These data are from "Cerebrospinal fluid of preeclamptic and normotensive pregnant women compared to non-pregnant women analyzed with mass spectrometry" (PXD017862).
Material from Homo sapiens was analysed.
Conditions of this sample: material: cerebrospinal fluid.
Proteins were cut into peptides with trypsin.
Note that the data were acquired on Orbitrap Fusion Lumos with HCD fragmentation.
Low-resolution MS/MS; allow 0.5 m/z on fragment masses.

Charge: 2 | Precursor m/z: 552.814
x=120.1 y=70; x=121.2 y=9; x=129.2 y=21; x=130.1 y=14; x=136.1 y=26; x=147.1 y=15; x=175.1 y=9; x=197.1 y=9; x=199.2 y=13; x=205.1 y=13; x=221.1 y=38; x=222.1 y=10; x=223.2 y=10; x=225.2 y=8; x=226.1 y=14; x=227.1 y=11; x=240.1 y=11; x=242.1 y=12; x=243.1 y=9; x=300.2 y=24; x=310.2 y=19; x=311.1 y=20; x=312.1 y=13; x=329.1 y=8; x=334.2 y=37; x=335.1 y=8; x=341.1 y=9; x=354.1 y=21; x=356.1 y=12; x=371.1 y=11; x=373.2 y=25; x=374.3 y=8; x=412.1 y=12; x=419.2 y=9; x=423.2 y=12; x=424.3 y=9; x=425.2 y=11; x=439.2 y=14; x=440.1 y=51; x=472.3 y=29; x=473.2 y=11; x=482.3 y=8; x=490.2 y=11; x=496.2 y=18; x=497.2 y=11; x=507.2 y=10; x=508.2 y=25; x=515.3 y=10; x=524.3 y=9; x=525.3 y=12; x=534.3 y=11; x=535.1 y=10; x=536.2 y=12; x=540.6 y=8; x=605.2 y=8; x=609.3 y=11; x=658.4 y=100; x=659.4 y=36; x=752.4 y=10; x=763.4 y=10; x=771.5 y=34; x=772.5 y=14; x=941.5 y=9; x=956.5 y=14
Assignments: 175.1: y(1), 373.2: y(3), 472.3: y(4), 658.4: y(5), 771.5: y(6), 941.5: y(8), 221.1: b(2), 334.2: b(3), 374.3: y(3) M+1, 473.2: y(4) M+1, 659.4: y(5) M+1, 772.5: y(6) M+1
Top candidate: YGLIWVPTR
Posterior probability: 0.99
Matched intensity: 32%
Bond coverage: 7 of 8
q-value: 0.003
From protein: Putative transmembrane protein INAFM1 (INAFM1, C9JVW0)
Organism: Homo sapiens
Neutral mass: 1103.613 Da
Termini: one end was not made by the enzyme
Residues whose order the peaks leave open: P7-T8